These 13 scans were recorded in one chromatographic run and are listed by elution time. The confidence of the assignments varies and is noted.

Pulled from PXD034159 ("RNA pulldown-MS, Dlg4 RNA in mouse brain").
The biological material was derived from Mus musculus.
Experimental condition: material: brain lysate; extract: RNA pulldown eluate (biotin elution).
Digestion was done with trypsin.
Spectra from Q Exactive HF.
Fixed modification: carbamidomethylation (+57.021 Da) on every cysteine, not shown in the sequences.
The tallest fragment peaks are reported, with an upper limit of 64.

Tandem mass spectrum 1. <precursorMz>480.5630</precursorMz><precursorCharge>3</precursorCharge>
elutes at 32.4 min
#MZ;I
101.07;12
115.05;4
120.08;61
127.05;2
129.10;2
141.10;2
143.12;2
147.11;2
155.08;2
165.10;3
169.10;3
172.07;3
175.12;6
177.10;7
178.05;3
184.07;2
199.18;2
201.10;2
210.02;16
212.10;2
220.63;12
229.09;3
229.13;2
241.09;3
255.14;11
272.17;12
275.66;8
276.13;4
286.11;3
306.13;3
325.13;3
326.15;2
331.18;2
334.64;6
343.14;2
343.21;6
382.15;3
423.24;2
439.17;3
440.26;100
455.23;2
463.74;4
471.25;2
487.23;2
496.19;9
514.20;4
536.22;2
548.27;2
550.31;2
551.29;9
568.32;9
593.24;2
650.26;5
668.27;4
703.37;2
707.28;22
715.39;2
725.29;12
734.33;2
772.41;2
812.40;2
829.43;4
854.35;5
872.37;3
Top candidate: GGGGGGGGGPGGFQPAPR
Chance of being right: 99%
Formula: C60H90N22O20
Theoretical neutral mass: 1438.6702 Da
Explained intensity: 83%
Protein match: Transcriptional regulator protein Pur-beta (Purb, O35295)
Annotated peaks: 440.26 y4, 120.08 imm F, 707.28 b12-H2O, 725.29 b12, 220.63 y4(2+), 101.07 imm Q, 272.17 y2, 255.14 y2-NH3, 568.32 y5, 496.19 b9-H2O, 551.29 y5-NH3, 175.12 y1, 343.21 y3, 650.26 b11-H2O, 854.35 b13-H2O, 829.43 y8, 463.74 y9(2+), 276.13 internal FQ, 514.20 b9, 668.27 b11, 115.05 b2, 439.17 b8-H2O, 172.07 b3, 229.09 b4, 382.15 b7-H2O, 325.13 b6-H2O, 169.10 internal PA, 286.11 b5, 872.37 b13, 772.41 y7, 423.24 y4-NH3, 593.24 b10-H2O, 812.40 y8-NH3, 141.10 internal PA-CO, 487.23 internal PGGFQ, 155.08 internal GP, 201.10 a4, 715.39 y6, 455.23 y9-NH3(2+), 212.10 internal GGP, 343.14 b6

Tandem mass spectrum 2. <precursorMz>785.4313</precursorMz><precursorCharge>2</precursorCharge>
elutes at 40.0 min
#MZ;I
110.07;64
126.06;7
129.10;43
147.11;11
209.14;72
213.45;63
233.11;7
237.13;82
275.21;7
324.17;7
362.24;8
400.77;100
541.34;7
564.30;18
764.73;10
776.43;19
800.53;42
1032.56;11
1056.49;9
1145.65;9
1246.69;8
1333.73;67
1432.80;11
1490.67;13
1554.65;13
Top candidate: HVSTLNIQLSDSKK
Chance of being right: 99%
Formula: C67H116N20O23
Theoretical neutral mass: 1568.8522 Da
Explained intensity: 62%
Protein match: Myosin-11 (Myh11, O08638)
Annotated peaks: 237.13 b2, 209.14 a2, 1333.73 y12, 110.07 imm H, 129.10 y1-H2O, 776.43 precursor-H2O(2+), 564.30 y5, 147.11 y1, 1432.80 y13, 1032.56 y9, 1145.65 y10, 362.24 y3, 1246.69 y11, 324.17 b3, 275.21 y2

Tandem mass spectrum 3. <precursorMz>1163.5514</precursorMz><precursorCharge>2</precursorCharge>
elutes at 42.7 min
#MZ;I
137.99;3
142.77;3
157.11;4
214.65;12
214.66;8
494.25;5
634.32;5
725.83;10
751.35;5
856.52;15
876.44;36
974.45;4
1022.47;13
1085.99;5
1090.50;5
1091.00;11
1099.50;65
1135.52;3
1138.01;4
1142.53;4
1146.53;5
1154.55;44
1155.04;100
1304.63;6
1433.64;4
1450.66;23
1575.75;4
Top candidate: RHAEQERDELADEIANSASGK
Chance of being right: 90%
Formula: C93H152N32O38
Theoretical neutral mass: 2325.0945 Da
Explained intensity: 68%
Protein match: Myosin-10 (Myh10, Q61879)
Annotated peaks: 1155.04 precursor-NH3(2+), 1154.55 precursor-H2O(2+), 876.44 y9, 1450.66 b12, 1022.47 b8, 1091.00 b20(2+) iso1, 725.83 b12(2+), 1304.63 y13, 494.25 b4, 1090.50 b20(2+), 634.32 y7, 751.35 b6, 1433.64 b12-NH3, 1575.75 y15, 974.45 y10-NH3

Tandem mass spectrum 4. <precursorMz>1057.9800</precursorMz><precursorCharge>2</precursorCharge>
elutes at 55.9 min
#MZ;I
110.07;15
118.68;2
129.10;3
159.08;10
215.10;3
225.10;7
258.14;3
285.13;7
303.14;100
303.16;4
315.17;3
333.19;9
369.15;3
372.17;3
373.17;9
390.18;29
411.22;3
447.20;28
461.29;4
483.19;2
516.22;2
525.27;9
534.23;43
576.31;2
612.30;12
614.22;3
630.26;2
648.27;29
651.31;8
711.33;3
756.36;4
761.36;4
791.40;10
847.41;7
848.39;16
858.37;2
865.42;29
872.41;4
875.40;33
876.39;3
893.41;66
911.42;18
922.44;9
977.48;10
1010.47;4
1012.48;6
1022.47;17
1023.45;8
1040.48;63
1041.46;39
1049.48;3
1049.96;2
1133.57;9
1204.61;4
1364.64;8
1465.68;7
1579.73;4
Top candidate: SAVDYNTCAGVWSQDKWK
Chance of being right: 90%
Formula: C93H135N25O30S
Theoretical neutral mass: 2113.9527 Da
Explained intensity: 13%
Protein match: YTH domain-containing family protein 2 (Ythdf2, Q91YT7)
Annotated peaks: 791.40 y6, 159.08 b2, 977.48 y7, 333.19 y2, 373.17 b4, 1133.57 y9, 1364.64 y11, 1465.68 y12, 461.29 y3, 1204.61 y10, 1579.73 y13, 129.10 y1-H2O, 1049.48 precursor-NH3(2+), 258.14 b3, 576.31 y4

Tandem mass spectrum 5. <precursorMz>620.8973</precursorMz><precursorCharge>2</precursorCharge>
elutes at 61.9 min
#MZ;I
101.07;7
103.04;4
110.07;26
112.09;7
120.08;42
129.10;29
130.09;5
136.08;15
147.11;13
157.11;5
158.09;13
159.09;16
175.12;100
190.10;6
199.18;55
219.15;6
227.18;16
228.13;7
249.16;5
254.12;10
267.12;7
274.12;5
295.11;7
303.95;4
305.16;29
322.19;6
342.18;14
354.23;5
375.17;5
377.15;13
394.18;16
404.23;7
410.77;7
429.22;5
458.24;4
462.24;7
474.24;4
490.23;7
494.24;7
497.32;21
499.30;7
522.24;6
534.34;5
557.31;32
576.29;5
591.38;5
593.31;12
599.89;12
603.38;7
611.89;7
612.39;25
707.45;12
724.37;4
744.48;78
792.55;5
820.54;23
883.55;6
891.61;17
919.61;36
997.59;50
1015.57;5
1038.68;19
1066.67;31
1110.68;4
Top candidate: LINRPIIVFR
Chance of being right: 99%
Formula: C59H101N17O12
Theoretical neutral mass: 1239.7816 Da
Explained intensity: 66%
Protein match: Fascin (Fscn1, Q61553)
Annotated peaks: 175.12 y1, 744.48 y6, 199.18 a2, 997.59 y8-NH3, 120.08 imm F, 919.61 b8, 1066.67 b9, 305.16 y2-NH3, 612.39 precursor-NH3(2+), 820.54 b7, 497.32 b4, 1038.68 a9, 891.61 a8, 227.18 b2, 158.09 y1-NH3, 707.45 b6, 112.09 imm R-NH3, 611.89 precursor-H2O(2+), 404.23 y3-NH3, 410.77 b7(2+), 499.30 y8-NH3(2+), 228.13 internal IN, 883.55 y7-NH3, 322.19 y2, 157.11 y1-H2O, 534.34 y4, 792.55 a7, 354.23 b6(2+), 1110.68 y9-NH3

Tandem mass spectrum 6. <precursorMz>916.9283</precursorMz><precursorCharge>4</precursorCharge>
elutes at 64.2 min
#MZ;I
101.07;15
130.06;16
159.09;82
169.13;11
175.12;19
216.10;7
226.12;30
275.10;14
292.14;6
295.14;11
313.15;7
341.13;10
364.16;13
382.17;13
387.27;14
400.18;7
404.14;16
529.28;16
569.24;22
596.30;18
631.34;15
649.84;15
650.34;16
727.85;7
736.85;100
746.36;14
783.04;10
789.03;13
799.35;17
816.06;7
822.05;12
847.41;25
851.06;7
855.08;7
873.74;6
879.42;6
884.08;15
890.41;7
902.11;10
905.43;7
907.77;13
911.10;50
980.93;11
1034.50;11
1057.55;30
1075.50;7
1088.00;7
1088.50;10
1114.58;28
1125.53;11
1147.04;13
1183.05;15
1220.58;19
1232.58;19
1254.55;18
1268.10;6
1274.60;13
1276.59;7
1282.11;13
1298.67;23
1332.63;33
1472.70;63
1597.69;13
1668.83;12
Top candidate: QNSCHAQLDTVGGAGTPQSSPVPTCGPLTDEDVIR
Chance of being right: 90%
Formula: C150H242N46O57S2
Theoretical neutral mass: 3663.6893 Da
Explained intensity: 50%
Protein match: tRNA-dihydrouridine(47) synthase [NAD(P)(+)]-like (Dus3l, Q91XI1)
Annotated peaks: 736.85 y13(2+), 1472.70 y13, 1057.55 y9, 226.12 internal PQ, 1114.58 y10, 847.41 y7, 569.24 b10-H2O(2+), 175.12 y1, 596.30 internal PQSSPV, 1254.55 b11, 799.35 b16(2+), 529.28 y9(2+), 631.34 y5, 101.07 a1, 746.36 y6, 387.27 y3, 1274.60 y11, 1597.69 b16, 1668.83 y15, 1034.50 y19(2+), 295.14 internal PQS-H2O, 1088.50 b22-H2O(2+) iso1, 341.13 b6-NH3(2+), 727.85 y13-H2O(2+), 1088.00 b22-H2O(2+), 313.15 internal PQS, 400.18 internal PQSS, 216.10 internal QS

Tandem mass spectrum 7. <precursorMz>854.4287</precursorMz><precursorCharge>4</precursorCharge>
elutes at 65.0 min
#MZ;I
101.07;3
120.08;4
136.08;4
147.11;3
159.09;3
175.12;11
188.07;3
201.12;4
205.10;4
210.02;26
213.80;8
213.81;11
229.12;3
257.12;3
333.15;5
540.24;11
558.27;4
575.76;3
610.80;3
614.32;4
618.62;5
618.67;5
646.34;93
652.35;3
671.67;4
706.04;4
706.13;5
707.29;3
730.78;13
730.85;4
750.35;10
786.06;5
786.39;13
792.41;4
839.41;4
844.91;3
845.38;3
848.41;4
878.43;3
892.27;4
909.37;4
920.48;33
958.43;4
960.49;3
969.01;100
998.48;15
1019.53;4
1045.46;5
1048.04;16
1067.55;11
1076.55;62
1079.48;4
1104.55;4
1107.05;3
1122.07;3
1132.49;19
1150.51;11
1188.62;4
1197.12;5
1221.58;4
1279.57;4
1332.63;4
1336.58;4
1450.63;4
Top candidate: FGQAATM(ox)EGIGAIGGTPPAFNRPAPGAEFAPNKR
Chance of being right: 90%
Formula: C151H232N44O45S
Theoretical neutral mass: 3413.6939 Da
Explained intensity: 60%
Protein match: Non-POU domain-containing octamer-binding protein (Nono, Q99K48)
Annotated peaks: 969.01 y18(2+), 646.34 y18(3+), 1076.55 y21(2+), 920.48 y17(2+), 1048.04 y20(2+), 175.12 y1, 1067.55 y21-H2O(2+), 1150.51 b12, 333.15 b3, 1197.12 y24(2+), 909.37 b9, 1188.62 y24-NH3(2+), 558.27 b6-H2O, 1019.53 y19(2+), 205.10 b2, 120.08 imm F, 1079.48 b11, 101.07 imm Q, 257.12 internal GQA, 960.49 y18-NH3(2+)

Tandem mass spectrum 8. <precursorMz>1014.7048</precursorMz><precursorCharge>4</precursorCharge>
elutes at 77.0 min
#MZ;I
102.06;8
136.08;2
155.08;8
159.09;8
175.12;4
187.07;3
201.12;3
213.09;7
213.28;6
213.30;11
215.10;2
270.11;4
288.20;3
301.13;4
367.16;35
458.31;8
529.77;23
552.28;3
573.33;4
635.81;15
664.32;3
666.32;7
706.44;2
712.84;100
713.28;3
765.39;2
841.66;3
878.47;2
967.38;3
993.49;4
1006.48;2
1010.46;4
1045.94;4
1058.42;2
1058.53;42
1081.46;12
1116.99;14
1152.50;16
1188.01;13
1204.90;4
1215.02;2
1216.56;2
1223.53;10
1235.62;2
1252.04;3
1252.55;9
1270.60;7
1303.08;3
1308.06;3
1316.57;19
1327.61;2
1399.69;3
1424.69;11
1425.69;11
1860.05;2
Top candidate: VDIDEFDENKFVDEHEEAAAAAGEPGPDPCEVDGLLR
Chance of being right: 90%
Formula: C173H259N45O66S
Theoretical neutral mass: 4054.8014 Da
Explained intensity: 83%
Protein match: Actin-related protein 2/3 complex subunit 5-like protein (Arpc5l, Q9D898)
Annotated peaks: 712.84 y13(2+), 1058.53 y9, 367.16 internal PGPD, 529.77 y9(2+), 1316.57 b24(2+), 1152.50 b20(2+), 635.81 y11(2+), 1116.99 b19(2+), 1188.01 b21(2+), 1081.46 b18(2+), 1425.69 y13 iso1, 1424.69 y13, 1223.53 b22(2+), 1252.55 b23(2+) iso1, 102.06 imm E, 458.31 y4, 155.08 internal PG, 213.09 internal PD, 1270.60 y11, 175.12 y1, 1010.46 precursor-NH3(4+), 573.33 y5, 1045.94 b17(2+), 270.11 internal GPD, 1252.04 b23(2+), 1303.08 y25(2+), 664.32 y12(2+), 187.07 internal GE, 1308.06 b24-NH3(2+), 288.20 y2, 1215.02 b22-NH3(2+), 215.10 b2

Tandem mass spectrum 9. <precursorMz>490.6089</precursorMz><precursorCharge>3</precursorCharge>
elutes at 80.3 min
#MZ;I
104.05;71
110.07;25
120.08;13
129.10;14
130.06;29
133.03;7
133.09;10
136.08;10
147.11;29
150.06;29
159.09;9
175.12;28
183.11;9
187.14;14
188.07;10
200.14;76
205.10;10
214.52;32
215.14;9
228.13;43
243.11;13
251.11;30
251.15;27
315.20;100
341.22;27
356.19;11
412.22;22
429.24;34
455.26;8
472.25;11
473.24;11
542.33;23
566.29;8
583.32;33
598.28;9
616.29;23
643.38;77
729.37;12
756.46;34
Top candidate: NLINQMLTINPAK
Chance of being right: 99%
Formula: C64H112N18O19S
Theoretical neutral mass: 1468.8072 Da
Explained intensity: 65%
Annotated peaks: 315.20 y3, 643.38 y6, 200.14 a2, 104.05 imm M, 228.13 b2, 756.46 y7, 429.24 y4, 583.32 b5, 147.11 y1, 341.22 b3, 542.33 y5, 412.22 y4-NH3, 129.10 y1-H2O, 187.14 internal LT-CO, 243.11 internal NQ, 356.19 internal INQ, 215.14 internal LT, 455.26 b4, 566.29 b5-NH3

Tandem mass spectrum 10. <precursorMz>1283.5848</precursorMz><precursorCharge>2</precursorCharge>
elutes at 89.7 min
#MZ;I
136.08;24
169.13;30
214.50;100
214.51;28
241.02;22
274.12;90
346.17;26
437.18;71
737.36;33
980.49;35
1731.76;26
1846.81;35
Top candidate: LCYVALDFEQEM(ox)ATAASSSSLEK
Chance of being right: 90%
Formula: C109H172N26O41S2
Theoretical neutral mass: 2565.1615 Da
Explained intensity: 60%
Annotated peaks: 274.12 b2, 437.18 b3, 980.49 y10, 1846.81 y17, 737.36 y7, 1731.76 y16, 136.08 imm Y

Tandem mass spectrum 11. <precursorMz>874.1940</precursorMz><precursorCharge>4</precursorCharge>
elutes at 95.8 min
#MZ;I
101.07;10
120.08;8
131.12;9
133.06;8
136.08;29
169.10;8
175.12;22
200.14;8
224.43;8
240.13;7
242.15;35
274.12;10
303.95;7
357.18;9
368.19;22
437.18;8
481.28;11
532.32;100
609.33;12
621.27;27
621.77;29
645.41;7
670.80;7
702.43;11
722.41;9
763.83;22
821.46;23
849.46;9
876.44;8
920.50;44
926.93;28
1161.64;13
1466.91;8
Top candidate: LQVEHPCTEM(ox)VADVNLPAAQLQIAM(ox)GIPLFR
Chance of being right: 90%
Formula: C153H249N41O46S3
Theoretical neutral mass: 3492.7568 Da
Explained intensity: 81%
Protein match: Acetyl-CoA carboxylase 1 (Acaca, Q5SWU9)
Annotated peaks: 532.32 y4, 920.50 y8, 242.15 b2, 621.77 b10(2+) iso1, 926.93 b16(2+), 621.27 b10(2+), 821.46 y15(2+), 763.83 b13(2+), 368.19 internal PAAQ, 175.12 y1, 1161.64 y10, 609.33 internal PAAQLQ, 481.28 internal PAAQL, 702.43 y6, 101.07 imm Q, 849.46 y7, 357.18 internal QVE, 120.08 imm F, 169.10 internal PA, 645.41 y5, 670.80 b11(2+), 240.13 internal PAA

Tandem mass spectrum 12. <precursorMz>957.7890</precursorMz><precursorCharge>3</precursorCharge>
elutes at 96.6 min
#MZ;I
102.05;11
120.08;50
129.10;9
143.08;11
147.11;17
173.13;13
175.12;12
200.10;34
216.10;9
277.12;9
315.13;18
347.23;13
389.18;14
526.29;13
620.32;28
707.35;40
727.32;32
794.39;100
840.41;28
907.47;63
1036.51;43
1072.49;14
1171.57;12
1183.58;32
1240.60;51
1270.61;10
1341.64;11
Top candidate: AVSTCAHLFWSGRNTDKNGEELHGGK
Chance of being right: 60%
Annotated peaks: 794.39 b14(2+), 120.08 imm F, 727.32 b7, 1183.58 y11, 840.41 b8, 147.11 y1, 102.05 imm E, 129.10 y1-H2O

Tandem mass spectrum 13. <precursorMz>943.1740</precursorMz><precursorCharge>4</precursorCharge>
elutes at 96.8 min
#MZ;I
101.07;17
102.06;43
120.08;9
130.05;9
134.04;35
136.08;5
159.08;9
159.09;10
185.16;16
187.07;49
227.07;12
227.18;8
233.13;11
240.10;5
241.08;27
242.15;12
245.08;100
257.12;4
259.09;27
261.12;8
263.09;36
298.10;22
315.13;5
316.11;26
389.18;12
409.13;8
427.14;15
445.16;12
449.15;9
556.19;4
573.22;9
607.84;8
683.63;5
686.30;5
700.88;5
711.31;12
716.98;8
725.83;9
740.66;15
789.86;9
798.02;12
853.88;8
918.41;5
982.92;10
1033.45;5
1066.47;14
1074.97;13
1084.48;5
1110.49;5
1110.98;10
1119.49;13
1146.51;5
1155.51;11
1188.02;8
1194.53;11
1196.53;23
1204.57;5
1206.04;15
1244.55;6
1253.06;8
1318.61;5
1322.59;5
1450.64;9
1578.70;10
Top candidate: AACEQLHQQQQQQQEETTAATLLLQGEEEGEED
Chance of being right: 90%
Formula: C152H241N45O65S
Theoretical neutral mass: 3768.6657 Da
Explained intensity: 71%
Protein match: Transcriptional activator protein Pur-alpha (Pura, P42669)
Annotated peaks: 245.08 y2-H2O, 187.07 internal GE, 102.06 imm E, 263.09 y2, 134.04 y1, 259.09 internal EE, 241.08 internal EE-H2O, 316.11 internal GEE, 1196.53 b21-H2O(2+), 298.10 internal GEE-H2O, 101.07 imm Q, 1066.47 b9, 1074.97 b18-H2O(2+), 1119.49 b19(2+), 242.15 internal QL, 445.16 internal GEEE, 1194.53 b10, 982.92 b16(2+), 1110.98 b19-NH3(2+), 1578.70 b13, 159.08 internal GE-CO, 449.15 y4, 725.83 b12(2+), 789.86 b13(2+), 1450.64 b12, 1253.06 b22-H2O(2+), 227.18 internal LL, 853.88 b14(2+), 315.13 internal QGE, 918.41 b15(2+), 1322.59 b11, 1033.45 b17(2+), 1110.49 b19-H2O(2+), 1146.51 b20-NH3(2+), 1318.61 b23(2+), 257.12 internal QQ